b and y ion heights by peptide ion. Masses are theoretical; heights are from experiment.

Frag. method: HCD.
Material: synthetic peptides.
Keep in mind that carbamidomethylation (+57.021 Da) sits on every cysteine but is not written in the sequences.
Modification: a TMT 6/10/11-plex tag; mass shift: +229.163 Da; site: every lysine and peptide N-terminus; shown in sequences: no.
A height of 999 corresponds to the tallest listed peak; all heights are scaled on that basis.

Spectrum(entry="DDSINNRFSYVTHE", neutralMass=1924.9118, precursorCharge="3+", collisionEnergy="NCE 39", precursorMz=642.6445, mz_array=np.array([148.060, 285.119, 345.197, 368.169, 386.167, 460.224, 485.235, 522.767, 547.256, 596.301, 639.817, 660.340, 690.339, 721.349, 770.883, 774.383, 821.407, 888.426, 1441.691, 1466.702]), intensity_array=np.array([120, 999, 739, 110, 190, 599, 20, 240, 370, 60, 430, 230, 30, 669, 290, 170, 110, 70, 50, 30]), annotation=["y1", "y2", "b1", "y6(2+)", "y3", "b2", "y4", "b7(2+)", "b3", "b8(2+)", "b9(2+)", "b4", "y11(2+)", "b10(2+)", "b11(2+)", "b5", "b12(2+)", "b6", "b10", "y12"])

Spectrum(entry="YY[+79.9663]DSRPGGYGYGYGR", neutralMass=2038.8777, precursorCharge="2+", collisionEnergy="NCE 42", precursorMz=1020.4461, mz_array=np.array([175.119, 232.140, 393.234, 395.204, 418.190, 452.225, 523.738, 615.289, 636.263, 645.305, 672.310, 702.818, 751.290, 835.373, 838.322, 892.395, 933.390, 949.416, 994.423, 1046.469, 1289.602, 1647.659]), intensity_array=np.array([819, 270, 889, 220, 40, 280, 90, 140, 320, 440, 440, 50, 959, 120, 100, 170, 80, 260, 80, 999, 100, 40]), annotation=["y1", "y2", "b1", "y3", "y7(2+)", "y4", "y10(2+)", "y5", "b2", "y12(2+)", "y6", "y13(2+)", "b3", "y7", "b4", "y8", "b14(2+)", "y9", "b5", "y10", "y12", "y14"])

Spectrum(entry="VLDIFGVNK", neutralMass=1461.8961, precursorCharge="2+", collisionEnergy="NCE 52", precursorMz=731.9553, mz_array=np.array([329.239, 376.276, 442.323, 490.319, 557.350, 589.387, 646.409, 670.434, 793.477, 817.502, 874.524]), intensity_array=np.array([529, 130, 160, 110, 999, 20, 40, 70, 20, 30, 30]), annotation=["b1", "y1", "b2", "y2", "b3", "y3", "y4", "b4", "y5", "b5", "b6"])

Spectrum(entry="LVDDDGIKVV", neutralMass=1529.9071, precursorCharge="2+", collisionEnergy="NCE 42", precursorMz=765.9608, mz_array=np.array([343.254, 442.323, 557.350, 574.413, 657.887, 672.377, 744.518, 787.404, 844.425, 859.545, 957.509, 974.572, 1089.599, 1188.667]), intensity_array=np.array([999, 350, 549, 420, 310, 330, 529, 579, 490, 130, 310, 250, 140, 120]), annotation=["b1", "b2", "b3", "y3", "b8(2+)", "b4", "y5", "b5", "b6", "y6", "b7", "y7", "y8", "y9"])

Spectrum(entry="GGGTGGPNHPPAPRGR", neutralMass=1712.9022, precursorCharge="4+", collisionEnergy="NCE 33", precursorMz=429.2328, mz_array=np.array([175.119, 232.140, 250.817, 278.669, 287.192, 296.503, 327.196, 344.213, 366.869, 375.722, 385.876, 401.235, 404.883, 438.566, 444.252, 482.744, 485.294, 501.273, 502.282, 549.799, 556.331, 559.304, 578.310, 606.821, 616.325, 653.384, 750.437, 827.421]), intensity_array=np.array([10, 10, 20, 20, 10, 40, 190, 30, 90, 999, 80, 120, 40, 10, 130, 40, 20, 100, 80, 100, 10, 100, 50, 70, 240, 70, 50, 110]), annotation=["y1", "y2", "y7(3+)", "y5(2+)", "b1", "y8(3+)", "y6(2+)", "b2", "y10(3+)", "y7(2+)", "y11(3+)", "b3", "y12(3+)", "y13(3+)", "y8(2+)", "b9(2+)", "y4", "y9(2+)", "b4", "y10(2+)", "y5", "b5", "y11(2+)", "y12(2+)", "b6", "y6", "y7", "b8"])

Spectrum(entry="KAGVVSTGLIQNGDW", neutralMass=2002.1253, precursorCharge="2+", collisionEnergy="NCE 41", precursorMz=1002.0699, mz_array=np.array([205.097, 320.124, 551.355, 579.866, 587.428, 636.408, 658.465, 692.950, 715.487, 814.555, 913.624, 1000.656, 1101.703, 1158.725, 1271.809, 1384.893]), intensity_array=np.array([110, 60, 260, 999, 250, 240, 100, 30, 160, 210, 130, 60, 30, 150, 70, 10]), annotation=["y1", "y2", "b7(2+)", "b8(2+)", "b1", "b9(2+)", "b2", "b10(2+)", "b3", "b4", "b5", "b6", "b7", "b8", "b9", "b10"])

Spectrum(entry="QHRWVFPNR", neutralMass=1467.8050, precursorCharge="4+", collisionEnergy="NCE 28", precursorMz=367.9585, mz_array=np.array([120.081, 175.119, 193.611, 267.145, 279.828, 289.162, 312.850, 326.198, 358.229, 361.873, 386.215, 419.238, 468.772, 487.770, 533.283, 542.306]), intensity_array=np.array([659, 140, 130, 10, 140, 120, 50, 260, 20, 20, 999, 410, 939, 10, 50, 90]), annotation=["imm(F)", "y1", "y3(2+)", "y4(2+)", "b4(3+)", "y2", "b5(3+)", "b3(2+)", "b1", "b6(3+)", "y3", "b4(2+)", "b5(2+)", "y7(2+)", "y4", "b6(2+)"])

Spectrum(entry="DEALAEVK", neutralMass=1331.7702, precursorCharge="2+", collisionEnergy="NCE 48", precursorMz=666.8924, mz_array=np.array([345.197, 376.276, 474.240, 475.344, 545.277, 604.387, 658.361, 675.424, 729.398, 788.508, 858.441, 957.509, 988.588]), intensity_array=np.array([719, 440, 999, 230, 929, 110, 569, 140, 370, 40, 240, 30, 20]), annotation=["b1", "y1", "b2", "y2", "b3", "y3", "b4", "y4", "b5", "y5", "b6", "b7", "y7"])

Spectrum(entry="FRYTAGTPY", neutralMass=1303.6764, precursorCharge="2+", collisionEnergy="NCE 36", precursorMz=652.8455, mz_array=np.array([182.081, 279.134, 377.239, 380.182, 399.229, 434.748, 463.258, 513.782, 533.340, 562.309, 797.451, 868.488, 925.509, 928.452, 1026.557]), intensity_array=np.array([30, 999, 30, 20, 20, 10, 90, 130, 40, 60, 30, 40, 140, 20, 220]), annotation=["y1", "y2", "b1", "y3", "b4(2+)", "b5(2+)", "b6(2+)", "b7(2+)", "b2", "b8(2+)", "b4", "b5", "b6", "y8", "b7"])

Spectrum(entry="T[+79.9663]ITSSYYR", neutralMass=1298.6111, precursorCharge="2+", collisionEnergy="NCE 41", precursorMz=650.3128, mz_array=np.array([175.119, 338.182, 411.184, 501.246, 524.268, 588.278, 675.310, 776.357, 889.441]), intensity_array=np.array([999, 120, 120, 70, 70, 110, 180, 300, 160]), annotation=["y1", "y2", "b1", "y3", "b2", "y4", "y5", "y6", "y7"])

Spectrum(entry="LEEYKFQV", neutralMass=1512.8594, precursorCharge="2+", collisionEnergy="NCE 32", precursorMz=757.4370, mz_array=np.array([246.145, 343.254, 472.297, 561.334, 601.339, 634.868, 698.897, 750.471, 764.403, 913.534, 1042.577, 1121.661, 1171.620]), intensity_array=np.array([20, 509, 260, 360, 260, 490, 999, 150, 150, 190, 210, 30, 320]), annotation=["y2", "b1", "b2", "b5(2+)", "b3", "b6(2+)", "b7(2+)", "y4", "b4", "y5", "y6", "b5", "y7"])

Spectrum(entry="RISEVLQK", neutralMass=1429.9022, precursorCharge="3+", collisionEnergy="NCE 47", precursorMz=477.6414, mz_array=np.array([193.639, 293.697, 358.219, 376.276, 386.271, 407.753, 504.334, 586.387, 617.418, 715.430, 814.498]), intensity_array=np.array([280, 200, 999, 869, 350, 200, 699, 240, 330, 839, 210]), annotation=["b1(2+)", "b3(2+)", "b4(2+)", "y1", "b1", "b5(2+)", "y2", "b3", "y3", "b4", "b5"])

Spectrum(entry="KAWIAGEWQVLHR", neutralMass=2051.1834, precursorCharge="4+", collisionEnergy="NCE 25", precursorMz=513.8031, mz_array=np.array([156.593, 175.119, 213.135, 262.669, 312.178, 326.698, 419.738, 422.776, 425.262, 479.318, 514.836, 524.330, 543.347, 607.869, 626.698, 652.389, 700.908, 764.937, 814.472, 838.468, 871.014]), intensity_array=np.array([20, 50, 30, 40, 80, 30, 80, 30, 270, 70, 120, 340, 150, 999, 20, 150, 280, 220, 50, 30, 20]), annotation=["y2(2+)", "y1", "y3(2+)", "y4(2+)", "y2", "y5(2+)", "y6(2+)", "b3(2+)", "y3", "b4(2+)", "b5(2+)", "y4", "b6(2+)", "b7(2+)", "b12(3+)", "y5", "b8(2+)", "b9(2+)", "b10(2+)", "y6", "b11(2+)"])

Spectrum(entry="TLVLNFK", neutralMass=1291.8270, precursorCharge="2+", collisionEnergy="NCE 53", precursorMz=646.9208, mz_array=np.array([331.218, 376.276, 444.302, 523.344, 543.370, 637.387, 656.454, 750.471, 770.497]), intensity_array=np.array([999, 160, 659, 90, 240, 40, 50, 10, 10]), annotation=["b1", "y1", "b2", "y2", "b3", "y3", "b4", "y4", "b5"])